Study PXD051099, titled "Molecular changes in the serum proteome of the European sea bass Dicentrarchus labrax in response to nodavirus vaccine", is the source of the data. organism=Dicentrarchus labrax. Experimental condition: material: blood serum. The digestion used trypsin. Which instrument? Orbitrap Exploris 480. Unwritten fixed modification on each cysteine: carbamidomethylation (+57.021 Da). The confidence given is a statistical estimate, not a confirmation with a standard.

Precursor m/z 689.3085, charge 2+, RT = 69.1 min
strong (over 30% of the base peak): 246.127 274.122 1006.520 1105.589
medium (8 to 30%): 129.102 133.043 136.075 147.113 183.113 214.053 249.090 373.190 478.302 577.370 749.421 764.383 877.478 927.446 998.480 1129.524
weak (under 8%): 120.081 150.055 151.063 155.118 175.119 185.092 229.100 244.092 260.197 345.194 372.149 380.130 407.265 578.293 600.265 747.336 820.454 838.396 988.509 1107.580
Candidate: TM[Oxidation]MAYWANFAR
Certainty: 0.99
Modified residues: oxidation on M2 | Molecular formula: C62H88N16O16S2 | Error: +1.4 ppm | Share of listed intensity explained: 22% | Backbone bonds with an ion: 5 of 10 | Protein match: Carboxylic ester hydrolase (ces3, A0A8P4KE00) | Protein positions: 518-528 | Observed mass: 1376.602 Da
Interpreted peaks: 1129.524 (y9); 927.446 (y7); 249.090 (b2); 998.480 (y8); 764.383 (y6); 136.075 (imm(Y)); 120.081 (imm(F)); 380.130 (b3); 175.119 (y1); 185.092 (b2-CH4SO)
Apparently also in the isolation window: CLVEGAGDVAFIK/2 at m/z 689.86, with 147.113 (y1); 260.197 (y2); 274.122 (b2); 373.190 (b3); 407.265 (y3); 478.302 (y4); 577.370 (y5); 749.421 (y7); 820.454 (y8); 877.478 (y9); 1006.520 (y10); 1105.589 (y11)